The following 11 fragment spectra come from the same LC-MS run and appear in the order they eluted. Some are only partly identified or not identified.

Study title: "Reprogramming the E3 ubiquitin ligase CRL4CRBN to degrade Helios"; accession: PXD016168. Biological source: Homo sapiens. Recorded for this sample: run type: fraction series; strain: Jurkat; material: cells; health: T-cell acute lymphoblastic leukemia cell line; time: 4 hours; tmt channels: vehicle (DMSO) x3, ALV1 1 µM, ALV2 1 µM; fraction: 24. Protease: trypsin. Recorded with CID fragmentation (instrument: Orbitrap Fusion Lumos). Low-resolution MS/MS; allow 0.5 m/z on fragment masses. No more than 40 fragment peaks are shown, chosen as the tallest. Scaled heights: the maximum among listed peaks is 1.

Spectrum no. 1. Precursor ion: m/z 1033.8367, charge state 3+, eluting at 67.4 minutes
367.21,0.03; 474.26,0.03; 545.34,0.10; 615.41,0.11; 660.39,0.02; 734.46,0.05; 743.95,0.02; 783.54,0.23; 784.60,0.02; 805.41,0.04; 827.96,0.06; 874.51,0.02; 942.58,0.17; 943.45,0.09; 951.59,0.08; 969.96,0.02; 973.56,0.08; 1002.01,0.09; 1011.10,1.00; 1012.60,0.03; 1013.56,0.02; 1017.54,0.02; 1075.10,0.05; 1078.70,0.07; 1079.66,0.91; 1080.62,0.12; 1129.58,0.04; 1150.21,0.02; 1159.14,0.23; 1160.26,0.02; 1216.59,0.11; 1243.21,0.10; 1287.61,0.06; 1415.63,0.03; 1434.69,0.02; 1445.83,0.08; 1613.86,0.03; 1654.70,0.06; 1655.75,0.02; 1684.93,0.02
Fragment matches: 474.26 [y_6], 545.34 [y_7], 660.39 [y_8], 943.45 [y_11], 1129.58 [y_13], 1216.59 [y_14], 1287.61 [y_15], 1415.63 [y_16], 1654.70 [y_19], 827.96 [y_19++], 1011.10 [y_23++], 1075.10 [y_24++], 1159.14 [y_26++], 1243.21 [y_28++], 615.41 [b_4], 783.54 [b_6], 951.59 [b_8], 1079.66 [b_9], 1445.83 [b_13], 1613.86 [b_15], 1684.93 [b_16], 942.58 [b_18++], 1434.69 [b_30++], 1012.60 [y_12-H2O], 1002.01 [y_23-H2O++], 1150.21 [y_26-H2O++], 784.60 [b_6 13C], 1013.56 [y_12-H2O 13C], 1080.62 [b_9 13C], 1655.75 [y_19 13C]
Plausible peptides:
#1 (+229.16)-GSLQPAPAQPPGDPAAQASVSN(-17.03)GEDAGGGAGR | 40%

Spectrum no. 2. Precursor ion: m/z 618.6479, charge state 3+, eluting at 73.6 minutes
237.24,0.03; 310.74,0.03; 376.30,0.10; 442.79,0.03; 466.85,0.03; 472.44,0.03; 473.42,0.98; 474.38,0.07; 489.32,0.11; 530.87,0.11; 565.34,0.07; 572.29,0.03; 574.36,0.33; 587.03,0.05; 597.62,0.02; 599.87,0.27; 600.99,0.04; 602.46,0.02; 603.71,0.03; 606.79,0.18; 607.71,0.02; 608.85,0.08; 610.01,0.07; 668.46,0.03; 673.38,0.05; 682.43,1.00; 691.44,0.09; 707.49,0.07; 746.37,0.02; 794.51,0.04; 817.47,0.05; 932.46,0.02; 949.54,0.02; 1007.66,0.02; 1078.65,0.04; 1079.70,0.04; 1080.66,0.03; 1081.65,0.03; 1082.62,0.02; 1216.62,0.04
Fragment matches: 376.30 [y_1], 473.42 [y_2], 237.24 [y_2++], 310.74 [y_3++], 707.49 [y_4], 794.51 [y_5], 489.32 [b_2], 746.37 [b_4], 817.47 [b_5], 932.46 [b_6], 466.85 [b_6++], 530.87 [b_7++], 574.36 [b_8++], 691.44 [b_10++], 602.46 [y_3-H2O], 565.34 [b_8-H2O++], 1216.62 [b_9-H2O], 608.85 [b_9-H2O++], 682.43 [b_10-H2O++], 474.38 [y_2 13C]
Plausible peptides:
#1 (+229.16)-C(+57.02)VPC(+57.02)ADQSSFPK(+229.16) | 99%
Elemental formula: C74[13C]8H130N18[15N]2O24S2 | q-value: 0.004 | Cleavage: one end was not made by the enzyme

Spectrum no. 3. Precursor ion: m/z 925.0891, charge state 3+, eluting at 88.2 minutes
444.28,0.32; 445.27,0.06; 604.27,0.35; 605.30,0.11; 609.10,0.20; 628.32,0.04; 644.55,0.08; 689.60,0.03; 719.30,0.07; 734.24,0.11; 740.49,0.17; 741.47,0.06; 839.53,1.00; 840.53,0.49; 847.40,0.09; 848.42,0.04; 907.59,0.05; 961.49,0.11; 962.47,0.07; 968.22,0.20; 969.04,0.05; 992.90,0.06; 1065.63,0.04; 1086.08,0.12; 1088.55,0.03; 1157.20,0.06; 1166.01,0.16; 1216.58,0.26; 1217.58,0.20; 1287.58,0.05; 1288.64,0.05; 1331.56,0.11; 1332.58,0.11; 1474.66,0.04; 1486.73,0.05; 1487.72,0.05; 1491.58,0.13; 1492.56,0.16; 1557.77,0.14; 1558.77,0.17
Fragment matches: 444.28 [y_4], 604.27 [y_5], 847.40 [y_7], 961.49 [y_8], 1216.58 [y_11], 609.10 [y_11++], 1287.58 [y_12], 644.55 [y_12++], 968.22 [y_18++], 740.49 [b_5], 839.53 [b_6], 1065.63 [b_8], 1486.73 [b_12], 1557.77 [b_13], 1166.01 [b_20++], 445.27 [y_4 13C], 605.30 [y_5 13C], 741.47 [b_5 13C], 840.53 [b_6 13C], 848.42 [y_7 13C], 962.47 [y_8 13C], 1217.58 [y_11 13C], 1288.64 [y_12 13C], 1487.72 [b_12 13C]
Plausible peptides:
#1 (+229.16)-PQDAVVPESSSC(+57.02)APSANGWC(+57.02)PGDR | 90%
Elemental formula: C112[13C]4H178N33[15N]O41S2 | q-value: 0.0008

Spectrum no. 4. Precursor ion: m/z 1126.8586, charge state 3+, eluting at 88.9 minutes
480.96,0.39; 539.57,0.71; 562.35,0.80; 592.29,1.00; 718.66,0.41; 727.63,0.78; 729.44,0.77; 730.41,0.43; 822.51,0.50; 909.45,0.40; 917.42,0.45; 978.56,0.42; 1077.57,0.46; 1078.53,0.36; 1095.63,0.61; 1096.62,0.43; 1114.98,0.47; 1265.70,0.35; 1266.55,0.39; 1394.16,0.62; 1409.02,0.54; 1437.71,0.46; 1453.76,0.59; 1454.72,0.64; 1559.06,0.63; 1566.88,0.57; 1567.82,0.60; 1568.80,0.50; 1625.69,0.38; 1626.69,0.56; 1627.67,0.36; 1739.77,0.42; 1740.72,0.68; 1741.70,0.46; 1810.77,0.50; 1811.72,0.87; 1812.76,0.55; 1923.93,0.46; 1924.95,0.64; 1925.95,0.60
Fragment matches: 592.29 [y_6], 729.44 [y_7], 917.42 [y_9], 1077.57 [y_10], 1265.70 [y_12], 1625.69 [y_16], 1739.77 [y_17], 1810.77 [y_18], 1923.93 [y_19], 562.35 [b_4], 822.51 [b_6], 909.45 [b_7], 1095.63 [b_9], 1566.88 [b_14], 978.56 [b_8-H2O], 727.63 [y_14++ or b_13++], 1453.76 [b_13 or y_14], 730.41 [y_7 13C], 1078.53 [y_10 13C], 1096.62 [b_9 13C], 1567.82 [b_14 13C], 1924.95 [y_19 13C]
Plausible peptides:
#1 (+229.16)-SSASPYSSVSASLIANGDSTSTC(+57.02)GMHSSGVSR with an M+2 precursor | 70%
#2 (+229.16)-SSASPYSSVSASLIAN(+0.98)GDSTSTC(+57.02)GMHSSGVSR with an M+1 precursor | 20%

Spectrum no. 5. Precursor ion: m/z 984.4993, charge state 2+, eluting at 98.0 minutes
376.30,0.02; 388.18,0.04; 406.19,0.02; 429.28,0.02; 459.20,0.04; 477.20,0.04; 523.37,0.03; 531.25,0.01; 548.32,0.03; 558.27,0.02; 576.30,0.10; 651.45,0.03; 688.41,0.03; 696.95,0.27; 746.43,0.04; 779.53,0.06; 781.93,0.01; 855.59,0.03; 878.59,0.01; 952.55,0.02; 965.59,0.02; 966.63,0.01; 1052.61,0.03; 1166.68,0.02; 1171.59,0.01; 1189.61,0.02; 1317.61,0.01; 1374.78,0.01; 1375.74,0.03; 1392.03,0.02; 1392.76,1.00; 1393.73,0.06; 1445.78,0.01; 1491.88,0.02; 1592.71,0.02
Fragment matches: 376.30 [y_1], 523.37 [y_2], 651.45 [y_3], 779.53 [y_4], 878.59 [y_5], 965.59 [y_6], 1052.61 [y_7], 1166.68 [y_8], 1392.76 [y_10], 696.95 [y_10++], 1491.88 [y_11], 746.43 [y_11++], 855.59 [y_13++], 406.19 [b_3], 477.20 [b_4], 576.30 [b_5], 1189.61 [b_11], 1317.61 [b_12], 1445.78 [b_13], 1592.71 [b_14], 1374.78 [y_10-H2O], 1375.74 [y_10-NH3], 388.18 [b_3-H2O], 459.20 [b_4-H2O], 558.27 [b_5-H2O], 1171.59 [b_11-H2O], 548.32 [a_5], 966.63 [y_6 13C], 1393.73 [y_10 13C]
Plausible peptides:
#1 EEFAVPENSSVQQFK(+229.16) | 99%
Elemental formula: C85[13C]4H135N20[15N]O29 | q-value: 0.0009

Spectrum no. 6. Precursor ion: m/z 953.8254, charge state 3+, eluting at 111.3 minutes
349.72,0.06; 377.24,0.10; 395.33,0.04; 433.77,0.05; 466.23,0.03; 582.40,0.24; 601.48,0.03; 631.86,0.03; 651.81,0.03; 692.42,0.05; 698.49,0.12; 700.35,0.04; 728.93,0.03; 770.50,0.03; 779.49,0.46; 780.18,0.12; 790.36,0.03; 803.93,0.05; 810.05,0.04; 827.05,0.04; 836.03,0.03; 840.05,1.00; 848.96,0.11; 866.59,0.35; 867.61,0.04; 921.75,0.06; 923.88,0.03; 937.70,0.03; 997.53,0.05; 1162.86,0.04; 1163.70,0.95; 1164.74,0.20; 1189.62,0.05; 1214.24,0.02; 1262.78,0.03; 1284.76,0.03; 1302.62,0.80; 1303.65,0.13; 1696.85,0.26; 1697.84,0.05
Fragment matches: 601.48 [y_3], 698.49 [y_4], 349.72 [y_4++], 866.59 [y_6], 433.77 [y_6++], 937.70 [y_7], 1163.70 [y_9], 582.40 [y_9++], 1262.78 [y_10], 631.86 [y_10++], 779.49 [y_13++], 836.03 [y_14++], 1189.62 [b_9], 1302.62 [b_10], 651.81 [b_10++], 700.35 [b_11++], 1696.85 [b_14], 848.96 [b_14++], 997.53 [b_17++], 770.50 [y_13-H2O++], 827.05 [y_14-H2O++], 1284.76 [b_10-H2O], 790.36 [b_13-H2O++], 840.05 [b_14-H2O++], 867.61 [y_6 13C], 1164.74 [y_9 13C], 1303.65 [b_10 13C], 1697.84 [b_14 13C]
Plausible peptides:
#1 (+229.16)-GDQESPDAC(+57.02)LPPTVPEAPAPPQK(+229.16) | 90%
Elemental formula: C119[13C]8H201N29[15N]2O41S | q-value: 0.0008

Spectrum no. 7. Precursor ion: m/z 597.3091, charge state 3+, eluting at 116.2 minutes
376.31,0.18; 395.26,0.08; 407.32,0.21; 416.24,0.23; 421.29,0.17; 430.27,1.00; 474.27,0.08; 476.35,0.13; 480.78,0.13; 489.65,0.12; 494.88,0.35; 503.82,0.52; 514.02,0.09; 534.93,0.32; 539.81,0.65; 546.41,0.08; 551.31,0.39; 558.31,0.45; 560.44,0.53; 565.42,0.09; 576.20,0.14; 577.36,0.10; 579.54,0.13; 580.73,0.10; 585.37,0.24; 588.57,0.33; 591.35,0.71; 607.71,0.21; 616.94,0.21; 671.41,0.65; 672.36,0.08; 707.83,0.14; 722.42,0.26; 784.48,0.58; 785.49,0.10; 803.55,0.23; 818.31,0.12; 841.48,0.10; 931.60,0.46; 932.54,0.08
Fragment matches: 395.26 [y_3], 558.31 [y_4], 671.41 [y_5], 784.48 [y_6], 931.60 [y_7], 534.93 [y_8++], 722.42 [b_4], 430.27 [b_5++], 503.82 [b_6++], 560.44 [b_7++], 616.94 [b_8++], 841.48 [b_5-H2O], 494.88 [b_6-H2O++], 551.31 [b_7-H2O++], 416.24 [a_2], 591.35 [parent-H2O+++], 672.36 [y_5 13C], 785.49 [y_6 13C], 932.54 [y_7 13C]
Plausible peptides:
#1 (+229.16)-DVYN(+0.98)HFLLYYGR | 95%
Elemental formula: C83[13C]4H121N18[15N]O22 | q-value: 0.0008

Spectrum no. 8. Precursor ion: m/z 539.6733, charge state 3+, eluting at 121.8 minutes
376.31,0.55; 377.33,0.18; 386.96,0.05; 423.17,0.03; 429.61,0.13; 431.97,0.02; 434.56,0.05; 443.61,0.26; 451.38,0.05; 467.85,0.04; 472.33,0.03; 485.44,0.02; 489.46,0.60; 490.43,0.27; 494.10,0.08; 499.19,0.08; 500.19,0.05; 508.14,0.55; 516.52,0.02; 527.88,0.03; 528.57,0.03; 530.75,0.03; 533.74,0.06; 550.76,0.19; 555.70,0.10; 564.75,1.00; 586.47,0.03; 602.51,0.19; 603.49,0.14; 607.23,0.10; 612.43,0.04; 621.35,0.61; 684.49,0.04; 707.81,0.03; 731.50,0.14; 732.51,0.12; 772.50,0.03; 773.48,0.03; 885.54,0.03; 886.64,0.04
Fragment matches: 376.31 [y_1], 489.46 [y_2], 602.51 [y_3], 451.38 [y_6++], 508.14 [y_7++], 564.75 [b_8++], 586.47 [b_3-NH3], 885.54 [b_6-NH3], 621.35 [b_9++ or y_9++]
Plausible peptides:
#1 (+229.16)-FPQ(+0.98)IGELILK(+229.16) | 75%

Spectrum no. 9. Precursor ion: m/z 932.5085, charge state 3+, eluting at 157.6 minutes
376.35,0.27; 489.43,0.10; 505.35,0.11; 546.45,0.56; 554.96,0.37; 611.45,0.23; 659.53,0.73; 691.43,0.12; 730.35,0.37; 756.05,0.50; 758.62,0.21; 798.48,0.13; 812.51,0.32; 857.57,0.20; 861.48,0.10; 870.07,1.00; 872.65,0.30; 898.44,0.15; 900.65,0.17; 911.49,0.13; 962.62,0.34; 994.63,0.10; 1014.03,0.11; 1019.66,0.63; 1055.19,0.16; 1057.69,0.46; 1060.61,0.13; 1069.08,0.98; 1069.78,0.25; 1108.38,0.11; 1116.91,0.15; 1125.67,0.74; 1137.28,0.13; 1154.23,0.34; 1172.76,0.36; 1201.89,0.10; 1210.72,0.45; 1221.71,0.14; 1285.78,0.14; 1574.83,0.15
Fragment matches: 376.35 [y_1], 489.43 [y_2], 546.45 [y_3], 659.53 [y_4], 758.62 [y_5], 872.65 [y_6], 1057.69 [y_8], 1172.76 [y_9], 1285.78 [y_10], 1574.83 [y_12], 857.57 [b_6], 994.63 [b_7], 554.96 [b_8++], 1221.71 [b_9], 611.45 [b_9++], 691.43 [b_10++], 756.05 [b_11++], 812.51 [b_12++], 870.07 [b_13++], 898.44 [b_14++], 962.62 [b_15++], 1019.66 [b_16++], 1069.08 [b_17++], 1125.67 [b_18++], 1154.23 [b_19++], 1210.72 [b_20++], 1116.91 [b_18-H2O++], 1201.89 [b_20-H2O++]
Plausible peptides:
#1 (+229.16)-NGLLTEHNIC(+57.02)EIN(+0.98)GQNVIGLK(+229.16) | 99%
Elemental formula: C115[13C]8H205N31[15N]2O38S | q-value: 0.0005

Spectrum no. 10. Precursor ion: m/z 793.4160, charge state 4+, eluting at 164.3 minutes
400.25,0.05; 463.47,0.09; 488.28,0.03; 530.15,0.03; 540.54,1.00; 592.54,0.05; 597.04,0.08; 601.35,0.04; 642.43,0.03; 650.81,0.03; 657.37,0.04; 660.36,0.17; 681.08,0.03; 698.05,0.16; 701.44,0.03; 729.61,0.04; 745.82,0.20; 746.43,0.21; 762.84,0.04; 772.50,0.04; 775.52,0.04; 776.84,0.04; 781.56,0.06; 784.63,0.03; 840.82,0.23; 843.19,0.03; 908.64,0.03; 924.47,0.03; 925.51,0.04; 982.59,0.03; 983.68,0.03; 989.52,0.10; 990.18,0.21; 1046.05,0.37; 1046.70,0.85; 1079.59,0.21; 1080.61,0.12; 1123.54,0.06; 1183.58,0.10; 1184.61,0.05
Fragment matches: 400.25 [y_4], 642.43 [y_6], 925.51 [y_9], 463.47 [y_9++], 982.59 [y_10], 1079.59 [y_11], 540.54 [y_11++], 597.04 [y_12++], 840.82 [y_17++], 781.56 [b_5], 1183.58 [b_9], 592.54 [b_9++], 745.82 [b_12++], 843.19 [b_14++], 989.52 [b_17++], 1046.05 [b_18++], 1080.61 [y_11 13C], 1184.61 [b_9 13C]
Plausible peptides:
#1 (+229.16)-EDHGLETGDPPLPPPPVLPGPGEELPGAR with an M+1 precursor | 90%
Elemental formula: C139[13C]4H222N35[15N]O45 | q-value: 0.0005

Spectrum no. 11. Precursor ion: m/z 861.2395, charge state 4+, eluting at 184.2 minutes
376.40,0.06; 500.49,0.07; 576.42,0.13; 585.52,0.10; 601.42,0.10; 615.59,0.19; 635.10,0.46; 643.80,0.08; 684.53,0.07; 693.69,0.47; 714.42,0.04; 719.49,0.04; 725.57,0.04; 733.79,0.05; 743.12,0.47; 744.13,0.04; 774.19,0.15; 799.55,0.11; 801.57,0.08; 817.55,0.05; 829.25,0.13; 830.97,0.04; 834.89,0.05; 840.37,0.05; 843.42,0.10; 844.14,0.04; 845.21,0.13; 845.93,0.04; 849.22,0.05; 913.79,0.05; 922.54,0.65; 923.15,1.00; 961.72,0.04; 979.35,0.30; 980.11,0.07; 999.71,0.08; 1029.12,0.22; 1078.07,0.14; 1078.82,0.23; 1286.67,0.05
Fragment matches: 376.40 [y_1], 725.57 [y_11++], 774.19 [y_12++], 922.54 [y_15++], 615.59 [y_15+++], 979.35 [y_16++], 1078.07 [y_18++], 719.49 [y_18+++], 714.42 [b_4], 801.57 [b_5], 999.71 [b_7], 1286.67 [b_10], 693.69 [b_11++], 799.55 [b_13++], 913.79 [y_15-H2O++]
Plausible peptides:
#1 (+229.16)-QEINSPTSTVVVIPSIPHPSLNHGFLAK(+229.16) with an M+1 precursor | 90%
Elemental formula: C151[13C]8H256N38[15N]2O44 | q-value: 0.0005